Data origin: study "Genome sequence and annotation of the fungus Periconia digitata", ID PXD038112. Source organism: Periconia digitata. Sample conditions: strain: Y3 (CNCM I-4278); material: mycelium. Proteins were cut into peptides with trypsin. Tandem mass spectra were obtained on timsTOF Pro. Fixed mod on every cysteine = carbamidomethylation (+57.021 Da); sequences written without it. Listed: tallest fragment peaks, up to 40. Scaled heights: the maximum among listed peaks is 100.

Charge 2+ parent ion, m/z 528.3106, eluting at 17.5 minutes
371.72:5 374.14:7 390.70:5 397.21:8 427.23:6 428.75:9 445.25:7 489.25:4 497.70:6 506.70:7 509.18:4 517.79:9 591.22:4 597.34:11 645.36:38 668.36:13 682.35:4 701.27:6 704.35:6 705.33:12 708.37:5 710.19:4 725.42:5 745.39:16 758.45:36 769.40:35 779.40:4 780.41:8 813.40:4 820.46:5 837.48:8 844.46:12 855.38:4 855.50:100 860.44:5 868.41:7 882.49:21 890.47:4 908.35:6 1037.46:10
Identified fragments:
- y4, 445.25
- y6, 645.36
- y7, 758.45
- y8, 855.50
- y8-H2O, 837.48
Leading candidate: TVPLTVQAAR
Reliability: 75%
Close rivals: something unlisted - 25%